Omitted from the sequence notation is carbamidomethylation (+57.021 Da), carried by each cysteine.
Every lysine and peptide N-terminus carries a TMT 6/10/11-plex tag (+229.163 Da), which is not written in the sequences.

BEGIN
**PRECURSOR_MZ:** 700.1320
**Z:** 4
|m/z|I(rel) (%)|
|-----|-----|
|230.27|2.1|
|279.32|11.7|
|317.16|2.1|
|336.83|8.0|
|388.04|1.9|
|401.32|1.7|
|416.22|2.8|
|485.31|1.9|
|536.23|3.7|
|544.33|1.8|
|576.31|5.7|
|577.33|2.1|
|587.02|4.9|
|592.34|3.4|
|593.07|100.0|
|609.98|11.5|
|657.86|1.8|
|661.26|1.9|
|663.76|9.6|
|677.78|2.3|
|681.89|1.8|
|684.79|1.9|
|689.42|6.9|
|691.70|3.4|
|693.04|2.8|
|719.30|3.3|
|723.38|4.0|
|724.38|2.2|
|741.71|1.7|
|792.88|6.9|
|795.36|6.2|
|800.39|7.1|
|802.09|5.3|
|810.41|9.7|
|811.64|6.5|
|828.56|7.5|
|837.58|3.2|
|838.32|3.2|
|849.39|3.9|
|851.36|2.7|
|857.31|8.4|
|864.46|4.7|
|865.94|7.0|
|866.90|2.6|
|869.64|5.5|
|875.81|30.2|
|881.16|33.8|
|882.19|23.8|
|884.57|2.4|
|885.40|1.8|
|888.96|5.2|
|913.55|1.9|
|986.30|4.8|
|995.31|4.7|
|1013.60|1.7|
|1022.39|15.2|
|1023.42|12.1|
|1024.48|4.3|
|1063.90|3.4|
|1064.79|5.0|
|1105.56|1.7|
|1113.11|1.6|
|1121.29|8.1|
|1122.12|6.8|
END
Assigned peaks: 279.32 (y4++); 317.16 (b1); 336.83 (y5++); 416.22 (b2); 576.31 (b3); 577.33 (b3 13C); 593.07 (y14+++); 663.76 (y16+++); 723.38 (b4); 724.38 (b4 13C); 810.41 (b5); 884.57 (b12++); 1022.39 (b7); 1023.42 (b7 13C); 1121.29 (b17++)
Call: SVCFSPDGKFLATGAEDRLIR
ID confidence: 99%
Mods: only the fixed ones
Error: -0.3 ppm
Source protein: General transcriptional corepressor TUP1 (TUP1, P16649)
Protein positions: 448-468
Order not shown by the fragments: P6-D7, G8-A12, T13-E16, R18-R21

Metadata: The sample comes from Saccharomyces cerevisiae. Recorded for this sample: run type: fraction series; method: TMT 2-plex, multinotch SPS-MS3, Orbitrap Fusion; fraction: super-fraction 11. Fragment m/z values are accurate only to about 0.5.